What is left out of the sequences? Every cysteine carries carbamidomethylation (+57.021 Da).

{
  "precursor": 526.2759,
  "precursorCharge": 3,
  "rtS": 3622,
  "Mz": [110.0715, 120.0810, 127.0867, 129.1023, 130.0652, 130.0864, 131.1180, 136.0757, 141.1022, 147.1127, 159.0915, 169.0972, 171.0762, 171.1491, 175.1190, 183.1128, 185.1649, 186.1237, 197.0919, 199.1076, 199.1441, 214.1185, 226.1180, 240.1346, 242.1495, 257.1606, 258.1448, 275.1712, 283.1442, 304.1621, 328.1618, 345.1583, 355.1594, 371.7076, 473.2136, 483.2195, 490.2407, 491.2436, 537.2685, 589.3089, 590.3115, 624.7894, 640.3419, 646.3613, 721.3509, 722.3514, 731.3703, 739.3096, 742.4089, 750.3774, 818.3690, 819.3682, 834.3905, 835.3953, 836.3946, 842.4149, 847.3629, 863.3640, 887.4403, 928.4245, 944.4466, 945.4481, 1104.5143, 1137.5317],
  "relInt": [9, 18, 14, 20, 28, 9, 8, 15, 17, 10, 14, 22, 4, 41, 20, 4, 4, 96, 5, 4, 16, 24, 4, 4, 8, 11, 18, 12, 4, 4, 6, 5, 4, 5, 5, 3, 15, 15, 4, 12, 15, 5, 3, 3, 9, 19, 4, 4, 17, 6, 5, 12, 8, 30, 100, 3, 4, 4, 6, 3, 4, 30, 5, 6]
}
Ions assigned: 147.1127 = y1, 275.1712 = y2, 537.2685 = y4, 750.3774 = y6, 887.4403 = y7, 1137.5317 = y9, 199.1441 = b2, 129.1023 = y1-H2O, 130.0864 = y1-NH3, 257.1606 = y2-H2O, 258.1448 = y2-NH3, 624.7894 = y10-NH3^2, 171.1491 = a2, 110.0715 = H immonium, 120.0810 = F immonium, 136.0757 = Y immonium
Peptide: VVLQSYHNVFDQK
Reliability: secure, 99%
Modifications: none
Matched intensity: 24%
Bond coverage: 7 of 12
From protein: Beta-glucuronidase (LOC127364020, A0A8C4ESW4)
Location: 574-586

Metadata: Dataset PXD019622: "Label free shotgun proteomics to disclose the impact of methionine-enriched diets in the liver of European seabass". The material is from Dicentrarchus labrax. Sample conditions: material: liver; time: 85 days of feeding. Protease for the digest: trypsin. Data were collected on Q Exactive.